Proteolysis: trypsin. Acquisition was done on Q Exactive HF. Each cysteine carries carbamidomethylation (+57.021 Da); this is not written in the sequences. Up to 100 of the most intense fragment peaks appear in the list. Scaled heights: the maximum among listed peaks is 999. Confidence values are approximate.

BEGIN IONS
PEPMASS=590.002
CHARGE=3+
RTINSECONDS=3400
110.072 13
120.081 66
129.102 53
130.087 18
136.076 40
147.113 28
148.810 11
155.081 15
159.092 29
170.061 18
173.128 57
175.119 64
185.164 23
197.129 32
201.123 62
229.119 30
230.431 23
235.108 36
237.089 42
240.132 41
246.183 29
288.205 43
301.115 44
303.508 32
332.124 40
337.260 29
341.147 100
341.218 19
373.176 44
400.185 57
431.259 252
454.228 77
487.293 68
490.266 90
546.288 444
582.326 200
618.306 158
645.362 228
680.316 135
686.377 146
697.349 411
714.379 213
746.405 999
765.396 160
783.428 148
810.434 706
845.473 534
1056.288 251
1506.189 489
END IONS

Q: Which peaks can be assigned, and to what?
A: 147.113 (y1 +K), 246.183 (y2 +V), 431.259 (y4 +GQ), 546.288 (y5 +D), 645.362 (y6 +V), 746.405 (y7 +T), 845.473 (y8 +V), 229.119 (b2 +DI), 697.349 (b6), 810.434 (b7 +L), 129.102 (y1-H2O), 130.087 (y1-NH3), 680.316 (b6-NH3), 201.123 (a2), 301.115 (int. DGQ), 341.147 (int. PEN), 341.218 (int. NLL), 400.185 (int. VDGQ), 454.228 (int. PENL)

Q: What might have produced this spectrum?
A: DIKPENLLVTVDGQVK
Confidence: almost certain

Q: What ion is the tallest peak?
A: Assignment for m/z 746.405: y7, i.e. the last 7 residues (TVDGQVK), charge 1+.

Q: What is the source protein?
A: Protein kinase (STL1, Q84V17), residues 326 to 341 (other genes whose proteins hold it: 1).